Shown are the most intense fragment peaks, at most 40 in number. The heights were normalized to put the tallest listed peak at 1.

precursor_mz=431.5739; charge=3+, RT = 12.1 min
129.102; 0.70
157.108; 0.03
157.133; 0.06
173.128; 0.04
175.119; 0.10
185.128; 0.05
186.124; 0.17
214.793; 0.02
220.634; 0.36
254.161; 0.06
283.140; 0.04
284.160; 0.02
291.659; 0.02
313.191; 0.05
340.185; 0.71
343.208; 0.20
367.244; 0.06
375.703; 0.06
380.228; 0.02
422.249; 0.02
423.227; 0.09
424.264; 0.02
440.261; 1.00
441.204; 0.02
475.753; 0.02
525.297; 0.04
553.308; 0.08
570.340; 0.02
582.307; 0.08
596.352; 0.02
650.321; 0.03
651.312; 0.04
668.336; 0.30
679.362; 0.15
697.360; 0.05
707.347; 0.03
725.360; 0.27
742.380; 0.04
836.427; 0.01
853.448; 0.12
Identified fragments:
y1-H2O: 157.108
y1: 175.119
int. GK: 186.124
y4++: 220.634
b2: 254.161
y6++: 313.191
y3: 343.208
b3: 367.244
int. GKPP: 380.228
y4-H2O: 422.249
b4: 424.264
y4: 440.261
b9++: 475.753
b5: 553.308
b6-H2O: 650.321
b6-NH3: 651.312
b6: 668.336
a7: 697.360
b7-H2O: 707.347
b7: 725.360
b8-NH3: 836.427
b8: 853.448
First choice: RPLGEDGKPPAR
Confidence: 99%
Mods: none; Elemental formula: C55H93N19O17; Calculated monoisotopic mass: 1291.6997 Da; Share of listed intensity explained: 58%; Bond coverage: 9 of 11; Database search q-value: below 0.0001

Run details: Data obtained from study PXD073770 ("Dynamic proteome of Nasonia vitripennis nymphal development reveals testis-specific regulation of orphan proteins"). Derived from Nasonia vitripennis. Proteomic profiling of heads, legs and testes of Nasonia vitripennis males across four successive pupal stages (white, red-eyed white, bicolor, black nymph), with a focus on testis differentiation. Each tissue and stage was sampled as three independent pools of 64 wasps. The proteins underwent trypsin digestion. Note that the instrument was Q Exactive HF.